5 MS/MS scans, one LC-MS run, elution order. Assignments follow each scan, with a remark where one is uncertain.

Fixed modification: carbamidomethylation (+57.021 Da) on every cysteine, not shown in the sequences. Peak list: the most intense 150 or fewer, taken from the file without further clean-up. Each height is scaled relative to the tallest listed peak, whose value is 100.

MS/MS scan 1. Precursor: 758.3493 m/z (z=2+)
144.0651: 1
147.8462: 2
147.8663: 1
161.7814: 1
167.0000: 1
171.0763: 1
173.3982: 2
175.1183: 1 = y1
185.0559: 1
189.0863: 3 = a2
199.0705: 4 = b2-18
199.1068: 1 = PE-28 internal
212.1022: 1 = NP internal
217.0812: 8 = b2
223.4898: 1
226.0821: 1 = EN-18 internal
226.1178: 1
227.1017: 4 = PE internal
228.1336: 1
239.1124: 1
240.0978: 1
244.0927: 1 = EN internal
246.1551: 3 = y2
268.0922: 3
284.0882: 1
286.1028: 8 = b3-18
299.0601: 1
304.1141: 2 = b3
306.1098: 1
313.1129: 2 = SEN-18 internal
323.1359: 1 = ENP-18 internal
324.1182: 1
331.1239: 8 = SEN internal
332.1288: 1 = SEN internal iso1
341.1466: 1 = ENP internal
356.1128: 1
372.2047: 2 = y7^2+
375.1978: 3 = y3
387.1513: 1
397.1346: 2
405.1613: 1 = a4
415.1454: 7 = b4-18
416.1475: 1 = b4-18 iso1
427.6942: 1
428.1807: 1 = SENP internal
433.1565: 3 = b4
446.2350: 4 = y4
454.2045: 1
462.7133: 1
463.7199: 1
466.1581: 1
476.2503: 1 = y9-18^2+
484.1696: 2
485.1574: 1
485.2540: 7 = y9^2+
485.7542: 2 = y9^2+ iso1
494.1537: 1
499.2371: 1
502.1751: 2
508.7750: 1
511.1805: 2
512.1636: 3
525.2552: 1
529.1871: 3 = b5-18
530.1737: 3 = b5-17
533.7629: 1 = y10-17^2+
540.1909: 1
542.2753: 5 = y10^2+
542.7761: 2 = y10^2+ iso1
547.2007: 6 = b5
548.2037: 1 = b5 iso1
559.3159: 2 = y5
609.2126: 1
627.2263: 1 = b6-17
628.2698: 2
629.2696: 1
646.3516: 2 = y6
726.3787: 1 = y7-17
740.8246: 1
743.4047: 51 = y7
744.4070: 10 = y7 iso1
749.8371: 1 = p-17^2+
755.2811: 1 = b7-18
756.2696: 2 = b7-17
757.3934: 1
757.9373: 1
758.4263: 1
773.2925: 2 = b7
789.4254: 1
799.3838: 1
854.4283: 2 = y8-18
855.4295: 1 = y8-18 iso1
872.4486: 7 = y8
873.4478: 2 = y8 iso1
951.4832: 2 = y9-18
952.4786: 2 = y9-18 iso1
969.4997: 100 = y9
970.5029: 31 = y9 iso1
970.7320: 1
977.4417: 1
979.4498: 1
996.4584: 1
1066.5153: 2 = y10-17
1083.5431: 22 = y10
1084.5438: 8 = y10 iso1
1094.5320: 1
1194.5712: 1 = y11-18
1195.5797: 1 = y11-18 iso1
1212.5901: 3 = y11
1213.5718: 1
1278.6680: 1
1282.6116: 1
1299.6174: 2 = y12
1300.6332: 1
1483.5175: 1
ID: DTSENPEPSLAEAR
Confidence: 99%
Theoretical neutral mass: 1514.6849 Da
Protein match: Zinc metalloprotease Rip1 (rip1, A0A0D8FVV5)
Position in protein: 11-24

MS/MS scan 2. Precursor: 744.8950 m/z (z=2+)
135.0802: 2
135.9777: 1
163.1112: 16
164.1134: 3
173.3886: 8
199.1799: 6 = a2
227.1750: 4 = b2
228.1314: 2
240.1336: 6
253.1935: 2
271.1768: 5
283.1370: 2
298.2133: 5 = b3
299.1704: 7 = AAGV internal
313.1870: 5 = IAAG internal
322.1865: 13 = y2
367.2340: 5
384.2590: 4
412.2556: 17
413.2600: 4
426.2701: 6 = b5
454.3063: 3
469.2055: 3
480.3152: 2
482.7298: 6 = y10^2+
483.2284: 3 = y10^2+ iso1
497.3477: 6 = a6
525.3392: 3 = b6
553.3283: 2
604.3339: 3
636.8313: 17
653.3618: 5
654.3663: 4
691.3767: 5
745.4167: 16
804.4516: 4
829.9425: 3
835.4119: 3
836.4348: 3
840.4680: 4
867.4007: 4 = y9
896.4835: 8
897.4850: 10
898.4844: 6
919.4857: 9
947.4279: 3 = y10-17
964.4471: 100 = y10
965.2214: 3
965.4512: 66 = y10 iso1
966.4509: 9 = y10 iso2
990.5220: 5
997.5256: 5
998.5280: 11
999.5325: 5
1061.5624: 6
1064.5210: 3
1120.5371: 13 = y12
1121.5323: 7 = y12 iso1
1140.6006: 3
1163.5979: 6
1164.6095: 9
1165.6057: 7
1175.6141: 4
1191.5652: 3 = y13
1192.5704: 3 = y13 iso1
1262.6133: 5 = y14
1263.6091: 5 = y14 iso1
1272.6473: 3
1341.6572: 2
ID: LIAAGVPGAGASSDFR
Confidence: 90%
Theoretical neutral mass: 1487.7732 Da
Protein match: FtsX-like permease family protein (FEAC_14960, A0A0D8FUV1)
Position in protein: 168-183

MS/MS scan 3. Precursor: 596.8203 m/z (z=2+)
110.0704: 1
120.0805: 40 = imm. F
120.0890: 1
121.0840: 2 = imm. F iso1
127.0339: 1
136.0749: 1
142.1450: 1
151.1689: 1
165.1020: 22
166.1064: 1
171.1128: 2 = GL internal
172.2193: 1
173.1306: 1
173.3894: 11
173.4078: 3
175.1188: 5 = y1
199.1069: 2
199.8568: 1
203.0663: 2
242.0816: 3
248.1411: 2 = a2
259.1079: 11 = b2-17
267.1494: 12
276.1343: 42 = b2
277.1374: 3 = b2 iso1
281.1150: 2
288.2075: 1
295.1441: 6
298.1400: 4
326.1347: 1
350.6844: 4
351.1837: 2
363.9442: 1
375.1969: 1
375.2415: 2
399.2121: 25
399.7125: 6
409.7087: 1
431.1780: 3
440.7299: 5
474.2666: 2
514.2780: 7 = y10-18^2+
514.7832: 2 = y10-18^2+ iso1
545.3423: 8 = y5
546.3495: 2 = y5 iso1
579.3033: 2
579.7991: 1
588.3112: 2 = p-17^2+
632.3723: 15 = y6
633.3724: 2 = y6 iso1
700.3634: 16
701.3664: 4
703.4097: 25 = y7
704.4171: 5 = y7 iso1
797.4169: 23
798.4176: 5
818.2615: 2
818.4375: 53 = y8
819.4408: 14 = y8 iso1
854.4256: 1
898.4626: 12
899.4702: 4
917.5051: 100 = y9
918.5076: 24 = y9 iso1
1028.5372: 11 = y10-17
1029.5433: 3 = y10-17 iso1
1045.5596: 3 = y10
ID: FQVDASGLSLR
Confidence: 99%
Theoretical neutral mass: 1191.6248 Da
Protein match: Inner membrane protein YccS (yccS1, A0A0D8FUV6)
Position in protein: 13-23

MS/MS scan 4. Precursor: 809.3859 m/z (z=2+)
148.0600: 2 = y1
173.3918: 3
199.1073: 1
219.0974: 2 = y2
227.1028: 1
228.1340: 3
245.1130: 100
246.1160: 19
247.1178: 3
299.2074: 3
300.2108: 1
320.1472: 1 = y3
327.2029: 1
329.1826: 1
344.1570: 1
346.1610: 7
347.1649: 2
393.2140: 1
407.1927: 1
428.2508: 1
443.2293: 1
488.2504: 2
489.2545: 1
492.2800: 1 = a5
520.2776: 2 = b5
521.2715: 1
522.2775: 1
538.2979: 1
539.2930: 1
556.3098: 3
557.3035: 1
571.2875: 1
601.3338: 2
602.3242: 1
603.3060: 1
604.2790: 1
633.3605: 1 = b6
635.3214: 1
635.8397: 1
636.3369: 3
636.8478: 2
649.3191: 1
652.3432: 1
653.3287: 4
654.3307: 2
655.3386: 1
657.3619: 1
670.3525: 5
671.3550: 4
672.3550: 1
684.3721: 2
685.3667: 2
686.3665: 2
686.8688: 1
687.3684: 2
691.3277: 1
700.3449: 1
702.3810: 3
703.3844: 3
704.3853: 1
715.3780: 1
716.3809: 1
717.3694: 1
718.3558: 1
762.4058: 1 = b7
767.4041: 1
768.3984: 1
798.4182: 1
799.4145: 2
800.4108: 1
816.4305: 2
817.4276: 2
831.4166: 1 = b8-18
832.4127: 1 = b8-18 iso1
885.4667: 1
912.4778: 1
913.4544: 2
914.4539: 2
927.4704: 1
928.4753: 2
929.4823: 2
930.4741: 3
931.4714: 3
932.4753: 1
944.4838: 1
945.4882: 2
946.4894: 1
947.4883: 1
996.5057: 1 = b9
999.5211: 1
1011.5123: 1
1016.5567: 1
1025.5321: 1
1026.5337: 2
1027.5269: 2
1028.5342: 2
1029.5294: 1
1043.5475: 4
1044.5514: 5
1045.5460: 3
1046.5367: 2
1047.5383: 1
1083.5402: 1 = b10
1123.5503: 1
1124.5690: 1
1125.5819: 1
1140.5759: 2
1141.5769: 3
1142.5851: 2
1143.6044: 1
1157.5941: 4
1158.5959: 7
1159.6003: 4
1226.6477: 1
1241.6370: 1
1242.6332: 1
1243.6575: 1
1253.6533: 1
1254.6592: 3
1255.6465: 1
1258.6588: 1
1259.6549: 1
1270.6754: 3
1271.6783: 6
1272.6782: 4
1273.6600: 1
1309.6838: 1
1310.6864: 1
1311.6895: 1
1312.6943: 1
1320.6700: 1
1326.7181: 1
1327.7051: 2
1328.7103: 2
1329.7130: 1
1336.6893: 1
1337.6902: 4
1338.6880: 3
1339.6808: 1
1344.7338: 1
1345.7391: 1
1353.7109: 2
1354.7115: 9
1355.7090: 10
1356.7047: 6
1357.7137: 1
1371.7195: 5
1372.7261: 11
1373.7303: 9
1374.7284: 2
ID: LSGYVLESFSSQTAE
Confidence: 75%

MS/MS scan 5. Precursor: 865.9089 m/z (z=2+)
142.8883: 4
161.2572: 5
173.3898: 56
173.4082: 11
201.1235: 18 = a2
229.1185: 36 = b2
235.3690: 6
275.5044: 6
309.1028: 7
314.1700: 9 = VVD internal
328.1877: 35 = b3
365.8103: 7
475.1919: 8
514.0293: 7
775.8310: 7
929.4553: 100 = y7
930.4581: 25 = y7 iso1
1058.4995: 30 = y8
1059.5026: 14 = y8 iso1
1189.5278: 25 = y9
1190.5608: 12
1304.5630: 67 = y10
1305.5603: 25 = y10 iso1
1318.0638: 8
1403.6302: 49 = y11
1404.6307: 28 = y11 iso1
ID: DLVVDMEPFFAQ(deam)YR
Confidence: 80%

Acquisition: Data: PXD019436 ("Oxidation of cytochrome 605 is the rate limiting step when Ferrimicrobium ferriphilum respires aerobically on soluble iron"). The sample under study is from Ferrimicrobium acidiphilum DSM 19497. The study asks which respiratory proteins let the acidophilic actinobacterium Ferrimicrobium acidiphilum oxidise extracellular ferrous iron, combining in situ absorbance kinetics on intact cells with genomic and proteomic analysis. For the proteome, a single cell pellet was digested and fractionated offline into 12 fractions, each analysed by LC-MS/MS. Sample conditions: run type: fraction series; strain: DSM 19497; material: cells; fraction: basic reverse phase fraction 11. Proteins were digested with trypsin. Fragment spectra were generated by HCD and measured on Orbitrap Fusion.